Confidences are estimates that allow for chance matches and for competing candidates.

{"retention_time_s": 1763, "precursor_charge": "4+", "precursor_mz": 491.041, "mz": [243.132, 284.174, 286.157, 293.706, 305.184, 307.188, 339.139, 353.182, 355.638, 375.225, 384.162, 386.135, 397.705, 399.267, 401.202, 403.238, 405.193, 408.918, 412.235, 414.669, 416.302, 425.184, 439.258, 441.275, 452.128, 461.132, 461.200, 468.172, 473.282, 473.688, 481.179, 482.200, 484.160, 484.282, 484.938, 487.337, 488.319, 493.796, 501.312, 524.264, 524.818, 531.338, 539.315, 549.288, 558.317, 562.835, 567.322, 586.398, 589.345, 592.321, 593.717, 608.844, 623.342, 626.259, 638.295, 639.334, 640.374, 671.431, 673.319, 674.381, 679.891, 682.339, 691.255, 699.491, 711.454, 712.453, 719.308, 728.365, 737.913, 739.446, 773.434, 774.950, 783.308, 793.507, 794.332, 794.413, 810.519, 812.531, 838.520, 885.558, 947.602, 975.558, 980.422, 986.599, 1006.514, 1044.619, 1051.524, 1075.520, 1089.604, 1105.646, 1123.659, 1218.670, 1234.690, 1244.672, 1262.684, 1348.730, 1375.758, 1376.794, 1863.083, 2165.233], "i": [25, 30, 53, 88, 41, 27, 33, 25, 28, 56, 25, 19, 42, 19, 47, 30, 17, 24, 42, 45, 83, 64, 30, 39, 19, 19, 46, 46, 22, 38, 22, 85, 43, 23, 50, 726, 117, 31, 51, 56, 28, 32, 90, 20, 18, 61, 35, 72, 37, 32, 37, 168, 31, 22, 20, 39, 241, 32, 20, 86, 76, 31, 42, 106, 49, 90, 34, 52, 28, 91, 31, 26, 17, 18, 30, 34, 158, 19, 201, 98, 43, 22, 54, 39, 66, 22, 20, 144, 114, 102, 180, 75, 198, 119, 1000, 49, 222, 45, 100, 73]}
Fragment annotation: 1262.684 b12, 487.337 y4, 640.374 b6, 1375.758 b13, 838.520 b8, 1234.690 a12, 1123.659 y10, 810.519 y7-H2O, 1244.672 b12-H2O, 699.491 y6, 1105.646 y10-H2O, 885.558 y8, 739.446 b7, 293.706 y5++, 416.302 y3, 586.398 y5, 375.225 y10+++, 711.454 a7, 401.202 int. TGEL, 441.275 y12+++, 986.599 y9, 567.322 b11++, 493.796 y9++, 773.434 b15++, 623.342 b6-NH3, 737.913 b14++, 243.132 int. EL, 484.282 b4, 975.558 b9, 399.267 y3-NH3, 558.317 b11-H2O++
Putative IDs:
1. VIRDGVVVHTGELVALKR, probability 90%
Monoisotopic mass: 1960.1582 Da
Cleavages seen: 11 of 17
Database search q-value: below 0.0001
From protein: Translation initiation factor IF-2 (infB, A5FJF9)
Observed mass: 1960.135 Da
Residues whose order the peaks leave open: V1-D4, G5-V6, L16-R18

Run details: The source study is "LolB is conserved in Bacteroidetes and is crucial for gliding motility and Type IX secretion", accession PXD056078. The sample derives from Flavobacterium johnsoniae. The digesting enzyme was trypsin. Source instrument: timsTOF Pro.